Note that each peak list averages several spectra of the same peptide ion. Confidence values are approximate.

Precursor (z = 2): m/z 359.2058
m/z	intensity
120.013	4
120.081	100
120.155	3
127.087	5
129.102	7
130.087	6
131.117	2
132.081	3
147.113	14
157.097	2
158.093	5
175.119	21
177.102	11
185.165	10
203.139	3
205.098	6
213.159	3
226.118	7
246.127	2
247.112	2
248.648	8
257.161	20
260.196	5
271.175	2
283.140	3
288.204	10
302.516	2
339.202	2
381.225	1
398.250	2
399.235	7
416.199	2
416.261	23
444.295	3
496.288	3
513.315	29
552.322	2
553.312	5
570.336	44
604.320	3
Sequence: FGPGALR, probability 99%
Modified residues: none
Chemical formula: C33H52N10O8
Theoretical neutral mass: 716.3970 Da
Cleavages seen: 5 of 6
Peak annotations:
175.119 → y1
288.204 → y2
416.261 → y4
513.315 → y5
257.161 → y5++
570.336 → y6
205.098 → b2
158.093 → y1-NH3
271.175 → y2-NH3
398.250 → y4-H2O
399.235 → y4-NH3
496.288 → y5-NH3
248.648 → y5-NH3++
553.312 → y6-NH3
177.102 → a2
226.118 → internal PGA
283.140 → internal GPGA
339.202 → internal PGAL
120.081 → F immonium

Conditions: The sample derives from Escherichia coli. The experiment used HCD for fragmentation.